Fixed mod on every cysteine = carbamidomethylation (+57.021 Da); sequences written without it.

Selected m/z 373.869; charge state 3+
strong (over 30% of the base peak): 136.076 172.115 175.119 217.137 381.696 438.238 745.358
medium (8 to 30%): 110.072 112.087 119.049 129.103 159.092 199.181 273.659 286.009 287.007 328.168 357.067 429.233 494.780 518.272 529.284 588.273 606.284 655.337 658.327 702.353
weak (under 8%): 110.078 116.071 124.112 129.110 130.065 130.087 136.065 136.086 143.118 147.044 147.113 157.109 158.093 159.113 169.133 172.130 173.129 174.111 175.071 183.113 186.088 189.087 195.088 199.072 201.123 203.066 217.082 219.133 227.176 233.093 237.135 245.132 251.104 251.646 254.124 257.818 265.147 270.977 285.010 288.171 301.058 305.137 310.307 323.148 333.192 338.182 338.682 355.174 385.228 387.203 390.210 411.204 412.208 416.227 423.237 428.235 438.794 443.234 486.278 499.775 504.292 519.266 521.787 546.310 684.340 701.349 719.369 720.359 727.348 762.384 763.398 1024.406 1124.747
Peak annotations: 175.119 = y(1), 546.310 = y(4), 273.659 = y(4)++, 338.182 = y(5)++, 762.384 = y(6), 381.696 = y(6)++, 438.238 = y(7)++, 494.780 = y(8)++, 245.132 = b(2), 157.109 = y(1)-H2O, 158.093 = y(1)-NH3, 428.235 = y(3)-NH3, 529.284 = y(4)-NH3, 265.147 = y(4)-NH3++, 658.327 = y(5)-NH3, 745.358 = y(6)-NH3, 429.233 = y(7)-H2O++, 217.137 = a(2), 173.129 = int(IS-CO), 183.113 = int(IS-H2O), 189.087 = int(SE-CO), 199.072 = int(SE-H2O), 199.181 = int(II-CO), 201.123 = int(IS), 217.082 = int(SE), 227.176 = int(II), 112.087 = Imm-R-NH3
Sequence: MIISETNRR
Probability correct: 0.99
PTMs: none
Matched intensity: 50%
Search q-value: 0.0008
Source protein: Small ribosomal subunit protein eS10y (RPS10B, Q9FFS8)
Precursor neutral mass: 1118.585 Da
Order not shown by the fragments: T6-R8

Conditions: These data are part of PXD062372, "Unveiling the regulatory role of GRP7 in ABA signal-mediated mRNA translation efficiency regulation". Species sampled: Arabidopsis thaliana. Experimental condition: material: seedlings, 3 days old; strain: Col-0; genotype: pACTIN2::FLAG-eL18y transgenic; extract: anti-FLAG immunoprecipitate; method: in-gel digest, nanoLC-MS/MS Q Exactive. Digestion protease: trypsin. Fragmentation: HCD.